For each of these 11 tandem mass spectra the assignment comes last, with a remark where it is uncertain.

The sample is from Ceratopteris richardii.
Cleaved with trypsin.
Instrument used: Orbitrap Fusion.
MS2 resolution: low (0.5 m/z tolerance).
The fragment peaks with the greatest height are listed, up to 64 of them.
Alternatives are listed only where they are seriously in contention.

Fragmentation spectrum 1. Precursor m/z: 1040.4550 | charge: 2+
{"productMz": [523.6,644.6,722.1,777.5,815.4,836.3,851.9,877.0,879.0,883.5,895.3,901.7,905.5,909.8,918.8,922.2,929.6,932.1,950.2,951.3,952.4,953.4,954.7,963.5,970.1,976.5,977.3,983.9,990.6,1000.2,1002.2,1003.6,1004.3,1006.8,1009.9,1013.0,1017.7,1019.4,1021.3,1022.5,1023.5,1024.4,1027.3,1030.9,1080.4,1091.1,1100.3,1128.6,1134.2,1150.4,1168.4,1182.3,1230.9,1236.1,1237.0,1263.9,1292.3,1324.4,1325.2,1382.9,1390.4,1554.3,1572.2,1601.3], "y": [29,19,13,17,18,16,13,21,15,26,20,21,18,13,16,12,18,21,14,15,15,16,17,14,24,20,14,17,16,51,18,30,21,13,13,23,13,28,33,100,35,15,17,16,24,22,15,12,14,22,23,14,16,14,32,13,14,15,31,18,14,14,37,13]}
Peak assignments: y6 = 722.1; y8 +EV = 950.2; y9 +A = 1021.3; y10 +E = 1150.4; y12 +SS = 1324.4; y14 +TM[Oxidation] = 1572.2; y15^2 +V = 836.3; y16^2 +F = 909.8; y9-NH3 = 1004.3
Top hit: GFGFVTM[Oxidation]SSEAEVNEAM[Oxidation]NK
Confidence in the match: 99%
Mods: oxidation on M7 and oxidation on M17; Elemental formula: C87H134N22O33S2; Mass error: +1.4 ppm; Intensity explained: 14%; Protein match: RRM domain-containing protein (KP509_20G084200, A0A8T2SJ09); Measured neutral mass: 2078.895 Da; Order not fixed by the main ion series: G1-G3, T6-M7, E12-V13, N14-K19

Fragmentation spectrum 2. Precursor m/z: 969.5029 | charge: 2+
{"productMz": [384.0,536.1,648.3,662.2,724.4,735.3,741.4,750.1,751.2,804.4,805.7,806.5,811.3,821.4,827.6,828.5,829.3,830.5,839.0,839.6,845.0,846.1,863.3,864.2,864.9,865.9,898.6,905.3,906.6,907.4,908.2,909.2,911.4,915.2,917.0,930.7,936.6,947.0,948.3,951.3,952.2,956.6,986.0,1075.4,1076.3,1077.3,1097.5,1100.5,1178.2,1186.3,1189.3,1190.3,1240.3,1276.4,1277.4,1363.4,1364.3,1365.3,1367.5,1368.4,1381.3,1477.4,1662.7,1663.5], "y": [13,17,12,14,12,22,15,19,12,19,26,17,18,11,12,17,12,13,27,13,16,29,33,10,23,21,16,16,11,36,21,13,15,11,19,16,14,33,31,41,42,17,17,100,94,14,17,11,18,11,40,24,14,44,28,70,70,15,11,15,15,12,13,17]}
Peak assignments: y4 = 536.1; y6 +AQ = 735.3; y8 +TA = 907.4; y10 +PA = 1075.4; y11 +N = 1189.3; y12 +S = 1276.4; y13 +S = 1363.4; b6 = 662.2; b8 +SN = 863.3; b16 = 1662.7; b8-NH3 = 846.1; b12-NH3 = 1186.3; b8+i = 864.2; y11+i = 1190.3; y12+i = 1277.4; y13+i = 1364.3
Top hit: LFSNLSSNPATAAQFIEK
Confidence in the match: 99%
Mods: none; Elemental formula: C87H136N22O28; Mass error: +0.9 ppm; Intensity explained: 38%; Protein match: mitochondrial processing peptidase (KP509_02G110100, A0A8T2VL33); Measured neutral mass: 1936.991 Da; Order not fixed by the main ion series: L1-L5, P9-A10, T11-A12, A13-Q14, F15-I16, E17-K18

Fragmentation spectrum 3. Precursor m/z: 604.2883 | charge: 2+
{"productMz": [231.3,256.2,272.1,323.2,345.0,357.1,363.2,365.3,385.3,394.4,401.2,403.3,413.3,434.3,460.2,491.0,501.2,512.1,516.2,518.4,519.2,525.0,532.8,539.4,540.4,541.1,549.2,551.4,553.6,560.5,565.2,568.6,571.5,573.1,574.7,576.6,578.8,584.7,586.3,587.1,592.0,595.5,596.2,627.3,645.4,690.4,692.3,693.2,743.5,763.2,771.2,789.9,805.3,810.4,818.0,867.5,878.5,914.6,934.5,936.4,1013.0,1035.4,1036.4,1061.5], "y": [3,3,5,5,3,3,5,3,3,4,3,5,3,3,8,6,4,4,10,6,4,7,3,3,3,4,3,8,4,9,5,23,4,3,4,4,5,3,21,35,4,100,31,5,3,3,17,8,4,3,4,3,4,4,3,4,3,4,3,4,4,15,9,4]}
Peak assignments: y3 +SEK = 363.2; y4 +A = 434.3; y6 +EE = 692.3; y8 +EI = 934.5; y9 +T = 1035.4; b5 = 516.2; b10 = 1061.5; b3-H2O = 256.2; b6-H2O = 627.3; precursor-H2O^2 = 595.5; precursor-NH3^2 = 596.2; y6+i = 693.2; y9+i = 1036.4
Top hit: TATEIEEASEK
Confidence in the match: 99%
Mods: none; Elemental formula: C49H82N12O23; Mass error: +0.4 ppm; Intensity explained: 44%; Protein match: Uncharacterized protein (KP509_34G055000, A0A8T2QK62); Measured neutral mass: 1206.562 Da; Order not fixed by the main ion series: T1-A2, E4-I5, S9-E10

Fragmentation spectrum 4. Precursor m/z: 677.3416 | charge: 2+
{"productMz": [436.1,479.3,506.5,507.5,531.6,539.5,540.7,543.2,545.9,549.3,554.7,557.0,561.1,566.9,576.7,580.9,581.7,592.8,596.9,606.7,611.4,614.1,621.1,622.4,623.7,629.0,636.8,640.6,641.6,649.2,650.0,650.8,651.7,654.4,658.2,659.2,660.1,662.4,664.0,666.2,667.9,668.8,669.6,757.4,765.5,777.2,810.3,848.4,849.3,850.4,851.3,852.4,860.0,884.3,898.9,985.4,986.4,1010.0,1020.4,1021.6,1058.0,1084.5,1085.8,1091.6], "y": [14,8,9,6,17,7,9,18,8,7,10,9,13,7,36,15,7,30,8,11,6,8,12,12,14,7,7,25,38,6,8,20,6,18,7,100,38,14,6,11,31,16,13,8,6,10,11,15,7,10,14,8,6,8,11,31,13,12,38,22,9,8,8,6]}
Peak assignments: y6 = 662.4; y7 +D = 777.2; y8 +A = 848.4; y9 +H = 985.4; y10 +V = 1084.5; b5 = 506.5; a6 = 549.3; precursor-H2O^2 = 667.9; y8+i = 849.3; y9+i = 986.4
Top hit: AVVVHADSDDLGR
Confidence in the match: 90%
Mods: none; Elemental formula: C56H92N18O21; Mass error: +0.2 ppm; Intensity explained: 16%; Protein match: Superoxide dismutase [Cu-Zn] (KP509_29G080900, A0A8T2RA87); Measured neutral mass: 1352.669 Da; Order not fixed by the main ion series: A1-V3, S8-R13

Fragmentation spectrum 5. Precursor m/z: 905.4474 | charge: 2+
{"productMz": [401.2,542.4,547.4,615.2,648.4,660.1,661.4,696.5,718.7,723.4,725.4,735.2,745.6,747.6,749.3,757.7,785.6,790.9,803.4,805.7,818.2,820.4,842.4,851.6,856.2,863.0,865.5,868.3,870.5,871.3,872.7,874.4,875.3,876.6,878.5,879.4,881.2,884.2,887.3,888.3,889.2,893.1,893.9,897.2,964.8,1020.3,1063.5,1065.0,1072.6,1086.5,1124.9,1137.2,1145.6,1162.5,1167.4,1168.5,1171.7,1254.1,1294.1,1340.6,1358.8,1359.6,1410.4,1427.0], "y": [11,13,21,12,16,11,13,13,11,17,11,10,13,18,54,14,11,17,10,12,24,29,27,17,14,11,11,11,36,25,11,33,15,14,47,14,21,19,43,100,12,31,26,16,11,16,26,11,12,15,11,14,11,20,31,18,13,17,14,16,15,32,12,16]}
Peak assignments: y4 = 547.4; y5 +T = 648.4; y6 +T = 749.3; y7 +E = 878.5; y10 +TST = 1167.4; b11 = 1162.5; a6 = 615.2; y7+i = 879.4; y10+i = 1168.5
Top hit: ADTEILTSTETTIMQR
Confidence in the match: 90%
Mods: none; Elemental formula: C74H128N20O30S; Mass error: -1.3 ppm; Intensity explained: 19%; Protein match: Amine oxidase domain-containing protein (KP509_30G068700, A0A8T2R5S4); Measured neutral mass: 1808.880 Da; Order not fixed by the main ion series: A1-L6, T7-T9, I13-R16

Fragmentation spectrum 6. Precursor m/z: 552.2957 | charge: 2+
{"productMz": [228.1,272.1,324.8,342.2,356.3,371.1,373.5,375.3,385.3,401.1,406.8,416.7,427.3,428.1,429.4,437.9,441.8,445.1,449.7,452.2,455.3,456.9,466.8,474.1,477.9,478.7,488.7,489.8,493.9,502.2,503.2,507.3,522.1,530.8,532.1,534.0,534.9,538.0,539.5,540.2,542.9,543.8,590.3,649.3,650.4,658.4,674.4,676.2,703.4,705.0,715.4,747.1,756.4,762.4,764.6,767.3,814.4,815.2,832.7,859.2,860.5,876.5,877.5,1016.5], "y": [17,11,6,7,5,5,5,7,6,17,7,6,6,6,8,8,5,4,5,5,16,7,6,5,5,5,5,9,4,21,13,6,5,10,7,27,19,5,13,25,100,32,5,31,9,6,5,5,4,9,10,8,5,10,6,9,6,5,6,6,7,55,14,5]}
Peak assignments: y2 +PR = 272.1; y3 +E = 401.1; y4 +T = 502.2; y5 +F = 649.3; y6 +L = 762.4; y7 +N = 876.5; b2 +VQ = 228.1; b3 +N = 342.2; b4 +L = 455.3; b6 +FT = 703.4; b7-H2O = 814.4; a4 = 427.3; precursor-H2O^2 = 542.9; y5+i = 650.4; y7+i = 877.5
Top hit: VQNLFTEPR
Confidence in the match: 99%
Mods: none; Elemental formula: C49H78N14O15; Mass error: -0.2 ppm; Intensity explained: 45%; Measured neutral mass: 1102.577 Da; Order not fixed by the main ion series: V1-Q2, P8-R9

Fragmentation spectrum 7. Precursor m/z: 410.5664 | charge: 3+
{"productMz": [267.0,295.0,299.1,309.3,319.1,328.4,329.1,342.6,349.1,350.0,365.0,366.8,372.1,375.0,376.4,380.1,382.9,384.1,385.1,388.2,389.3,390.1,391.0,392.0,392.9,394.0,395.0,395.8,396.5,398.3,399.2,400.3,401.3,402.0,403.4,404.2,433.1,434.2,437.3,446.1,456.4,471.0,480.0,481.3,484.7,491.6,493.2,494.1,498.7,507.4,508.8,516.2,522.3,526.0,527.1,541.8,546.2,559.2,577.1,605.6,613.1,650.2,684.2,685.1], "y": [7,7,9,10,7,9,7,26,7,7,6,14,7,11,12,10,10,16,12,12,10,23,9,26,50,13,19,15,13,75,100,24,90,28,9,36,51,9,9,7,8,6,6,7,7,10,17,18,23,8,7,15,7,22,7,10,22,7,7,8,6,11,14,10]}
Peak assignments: y3 +ATK = 319.1; y4 +N = 433.1; y5 +I = 546.2; y6^2 +A = 309.3; y7^2 +D = 366.8; b6 = 684.2; b6^2 = 342.6; b7^2 +I = 399.2; b9^2 +NA = 491.6; y4+i = 434.2
Top hit: LRVEDAINATK
Confidence in the match: 50%
Other candidates: LRVEDALNATK (50%)
Leucine and isoleucine cannot be told apart here.
Measured neutral mass: 1228.677 Da

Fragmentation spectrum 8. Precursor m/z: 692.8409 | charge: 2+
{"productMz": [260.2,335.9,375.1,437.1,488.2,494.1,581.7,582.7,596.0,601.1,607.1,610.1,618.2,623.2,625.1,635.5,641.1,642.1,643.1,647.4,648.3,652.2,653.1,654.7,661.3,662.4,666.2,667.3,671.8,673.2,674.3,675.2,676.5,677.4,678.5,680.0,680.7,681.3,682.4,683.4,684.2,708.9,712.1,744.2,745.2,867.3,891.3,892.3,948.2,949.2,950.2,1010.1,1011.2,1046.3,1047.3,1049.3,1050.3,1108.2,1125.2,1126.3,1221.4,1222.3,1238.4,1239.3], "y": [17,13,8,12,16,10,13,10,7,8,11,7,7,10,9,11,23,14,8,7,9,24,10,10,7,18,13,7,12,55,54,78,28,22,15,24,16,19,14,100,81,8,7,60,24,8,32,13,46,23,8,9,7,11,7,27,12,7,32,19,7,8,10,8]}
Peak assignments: y2 +IK = 260.2; y3 +D = 375.1; y4 +L = 488.2; y6 +GQ = 673.2; y7 +A = 744.2; y8 +F = 891.3; y9 +G = 948.2; y10 +T = 1049.3; b3 +YGD = 335.9; b4 +T = 437.1; b5 +G = 494.1; b6 +F = 641.1; b7 +A = 712.1; b10 +GQL = 1010.1; b11 +D = 1125.2; b12 +I = 1238.4; b6-H2O = 623.2; b11-NH3 = 1108.2; precursor-H2O^2 = 683.4; y7+i = 745.2; y8+i = 892.3; y9+i = 949.2; b10+i = 1011.2; y10+i = 1050.3; b11+i = 1126.3; b12+i = 1239.3
Top hit: YGDTGFAGQLDIK
Confidence in the match: 99%
Mods: none; Elemental formula: C62H93N15O21; Mass error: +0.1 ppm; Intensity explained: 49%; Protein match: glutamate synthase (ferredoxin) (KP509_38G027700, A0A8T2Q2J3); Measured neutral mass: 1383.667 Da; Order not fixed by the main ion series: Y1-D3, G8-Q9

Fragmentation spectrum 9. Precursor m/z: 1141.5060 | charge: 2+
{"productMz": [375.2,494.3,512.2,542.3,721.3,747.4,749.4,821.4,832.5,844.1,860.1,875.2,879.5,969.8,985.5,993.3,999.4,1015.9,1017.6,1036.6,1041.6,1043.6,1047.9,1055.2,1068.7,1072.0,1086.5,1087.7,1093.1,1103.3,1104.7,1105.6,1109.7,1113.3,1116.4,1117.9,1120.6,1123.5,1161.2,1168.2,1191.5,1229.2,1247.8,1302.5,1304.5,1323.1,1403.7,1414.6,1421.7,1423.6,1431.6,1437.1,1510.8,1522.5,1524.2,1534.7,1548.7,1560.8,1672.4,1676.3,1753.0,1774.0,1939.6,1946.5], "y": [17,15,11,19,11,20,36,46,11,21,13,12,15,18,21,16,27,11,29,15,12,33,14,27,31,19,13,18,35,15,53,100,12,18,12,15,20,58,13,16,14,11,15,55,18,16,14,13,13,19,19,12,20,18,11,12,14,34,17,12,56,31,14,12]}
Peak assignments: y3 +DIK = 375.2; y7 = 821.4; y9 +PV = 1017.6; y10 +S = 1104.7; y11 +S = 1191.5; y13 +DD = 1421.7; y14 +T = 1522.5; y16 +ET = 1753.0; b15 = 1548.7; y13-H2O = 1403.7; b5-H2O = 512.2
Top hit: EDVSVETTDDSSPVSEETDIK
Confidence in the match: 99%
Mods: none; Elemental formula: C92H148N22O45; Mass error: +0.2 ppm; Intensity explained: 20%; Protein match: Uncharacterized protein (KP509_12G082700, A0A8T2TKM8); Measured neutral mass: 2280.997 Da; Order not fixed by the main ion series: E1-V5, E6-T7, P13-V14, E16-T18, D19-K21

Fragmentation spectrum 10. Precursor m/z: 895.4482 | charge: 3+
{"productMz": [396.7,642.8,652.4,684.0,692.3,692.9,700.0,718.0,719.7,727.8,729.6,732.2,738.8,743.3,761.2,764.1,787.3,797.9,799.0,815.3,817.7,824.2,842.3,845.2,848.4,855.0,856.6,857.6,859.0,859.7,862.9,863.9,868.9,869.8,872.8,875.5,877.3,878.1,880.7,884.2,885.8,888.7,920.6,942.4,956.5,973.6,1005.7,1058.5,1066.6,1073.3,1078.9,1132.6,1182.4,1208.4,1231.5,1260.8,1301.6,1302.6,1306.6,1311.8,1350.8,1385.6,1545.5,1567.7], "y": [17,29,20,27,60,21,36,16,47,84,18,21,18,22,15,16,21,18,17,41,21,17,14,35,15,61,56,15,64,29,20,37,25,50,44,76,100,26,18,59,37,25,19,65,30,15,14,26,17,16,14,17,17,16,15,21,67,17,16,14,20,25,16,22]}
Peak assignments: y8 = 942.4; y12^2 = 692.3; y13^2 +A = 727.8; y15^2 +EQ = 856.6; b12 = 1301.6; b13^2 +P = 700.0; b16-H2O^2 = 862.9; b21-H2O^2 = 1132.6; y6 or b7 = 732.2; y7 or b8 = 845.2; y16^2 or b17^2 = 920.6; b12+i = 1302.6
Top hit: LTDTTAELQEQAPTNEPITLDQQK
Confidence in the match: 90%
Mods: none; Elemental formula: C113H186N30O45; Mass error: +1.5 ppm; Intensity explained: 26%; Protein match: Uncharacterized protein (KP509_34G055000, A0A8T2QK62); Measured neutral mass: 2683.323 Da; Order not fixed by the main ion series: L1-Q9, E10-Q11, T14-E16, P17-K24

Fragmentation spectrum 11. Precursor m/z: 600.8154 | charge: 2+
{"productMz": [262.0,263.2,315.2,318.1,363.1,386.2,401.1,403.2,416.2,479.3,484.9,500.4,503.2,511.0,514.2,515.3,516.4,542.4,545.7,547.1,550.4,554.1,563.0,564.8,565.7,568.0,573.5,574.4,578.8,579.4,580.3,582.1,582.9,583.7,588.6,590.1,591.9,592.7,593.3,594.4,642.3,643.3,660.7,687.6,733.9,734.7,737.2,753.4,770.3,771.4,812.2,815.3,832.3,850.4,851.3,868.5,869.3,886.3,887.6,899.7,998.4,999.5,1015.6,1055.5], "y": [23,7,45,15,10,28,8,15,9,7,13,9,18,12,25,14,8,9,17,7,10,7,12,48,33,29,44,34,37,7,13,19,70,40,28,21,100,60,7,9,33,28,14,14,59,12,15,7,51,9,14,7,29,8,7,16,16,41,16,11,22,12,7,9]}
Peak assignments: y3 +PAK = 315.2; y4 +A = 386.2; y5 +Q = 514.2; y6 +Q = 642.3; y7 +Q = 770.3; y9 +DL = 998.4; y10^2 +T = 550.4; b3 +TTD = 318.1; b7 = 815.3; b8 +A = 886.3; y7-NH3 = 753.4; b8-NH3 = 869.3; a4 = 403.2; precursor-H2O^2 = 591.9; y7+i = 771.4; y9+i = 999.5
Top hit: TTDLQQQAPAK
Confidence in the match: 99%
Mods: none; Elemental formula: C50H85N15O19; Mass error: +1.4 ppm; Intensity explained: 32%; Protein match: Uncharacterized protein (KP509_34G055000, A0A8T2QK62); Measured neutral mass: 1199.616 Da; Order not fixed by the main ion series: P9-K11